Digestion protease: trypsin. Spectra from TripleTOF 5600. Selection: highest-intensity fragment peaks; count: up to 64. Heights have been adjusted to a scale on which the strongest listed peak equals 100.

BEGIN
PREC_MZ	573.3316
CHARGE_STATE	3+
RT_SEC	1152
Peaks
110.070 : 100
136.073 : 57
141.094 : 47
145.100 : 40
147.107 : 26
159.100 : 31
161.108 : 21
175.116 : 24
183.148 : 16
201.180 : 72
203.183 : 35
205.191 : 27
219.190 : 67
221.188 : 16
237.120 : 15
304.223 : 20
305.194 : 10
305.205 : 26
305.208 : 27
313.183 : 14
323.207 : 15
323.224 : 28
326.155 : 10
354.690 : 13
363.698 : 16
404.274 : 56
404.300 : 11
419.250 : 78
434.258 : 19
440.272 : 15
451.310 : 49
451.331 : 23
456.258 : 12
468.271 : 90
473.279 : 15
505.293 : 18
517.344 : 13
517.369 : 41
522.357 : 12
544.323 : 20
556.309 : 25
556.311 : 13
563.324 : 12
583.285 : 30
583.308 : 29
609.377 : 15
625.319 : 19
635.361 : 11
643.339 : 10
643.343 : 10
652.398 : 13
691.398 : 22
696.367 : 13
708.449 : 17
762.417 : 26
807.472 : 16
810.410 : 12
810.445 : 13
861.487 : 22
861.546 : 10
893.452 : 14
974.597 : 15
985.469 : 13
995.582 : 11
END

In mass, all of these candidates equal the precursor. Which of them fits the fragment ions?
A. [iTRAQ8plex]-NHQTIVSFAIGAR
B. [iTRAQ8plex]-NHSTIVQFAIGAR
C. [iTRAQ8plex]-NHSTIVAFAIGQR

C, peptide [iTRAQ8plex]-NHSTIVAFAIGQR.

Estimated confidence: 90%
Runners-up: [iTRAQ8plex]-YDLNTVVSAK[iTRAQ8plex] (5%)
What each peak is (best match):
  110.070 imm. H
  419.250 b1
  305.208 intact tag
  762.417 y7
  175.116 y1
  691.398 y6
  861.487 y8
  544.323 y5
  625.319 b3-H2O
  505.293 b7-H2O²⁺
  363.698 b4-H2O²⁺
  974.597 y9
  473.279 y4
  556.311 b2
  456.258 y4-NH3
  643.343 b3